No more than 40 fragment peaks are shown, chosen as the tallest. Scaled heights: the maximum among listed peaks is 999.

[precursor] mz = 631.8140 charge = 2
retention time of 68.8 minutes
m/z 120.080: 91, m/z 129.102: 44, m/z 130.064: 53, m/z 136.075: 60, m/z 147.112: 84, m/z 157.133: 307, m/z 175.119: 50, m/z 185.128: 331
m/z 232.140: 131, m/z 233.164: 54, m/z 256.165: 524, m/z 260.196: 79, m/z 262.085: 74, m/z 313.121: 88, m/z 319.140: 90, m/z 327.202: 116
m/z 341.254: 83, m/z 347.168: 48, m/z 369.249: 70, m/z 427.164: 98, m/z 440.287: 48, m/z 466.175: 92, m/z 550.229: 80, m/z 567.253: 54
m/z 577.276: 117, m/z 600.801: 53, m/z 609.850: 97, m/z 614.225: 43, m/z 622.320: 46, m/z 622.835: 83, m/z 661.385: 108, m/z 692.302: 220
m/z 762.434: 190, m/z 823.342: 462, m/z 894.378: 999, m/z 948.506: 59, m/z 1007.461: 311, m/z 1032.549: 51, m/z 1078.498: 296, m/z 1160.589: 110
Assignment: ALAIAMDMVN(+0.98)GR
Confidence in the match: very strong
Theoretical neutral mass: 1261.6159 Da | Neutral mass: 1261.613 Da
Peaks accounted for: 894.378 [y8], 256.165 [b3], 823.342 [y7], 185.128 [b2], 1007.461 [y9], 157.133 [a2], 1078.498 [y10], 692.302 [y6], 232.140 [y2], 577.276 [y5], 341.254 [a4], 369.249 [b4], 175.119 [y1], 440.287 [b5], 347.168 [y3]

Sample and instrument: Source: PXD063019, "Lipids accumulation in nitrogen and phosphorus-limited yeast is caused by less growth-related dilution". Species in the dataset: Yarrowia lipolytica and Rhodotorula toruloides. The sample: strain: IFO0880; material: cells; method: label-free data-dependent acquisition, Orbitrap Fusion Lumos. Protease: trypsin. How were the ions fragmented? By HCD.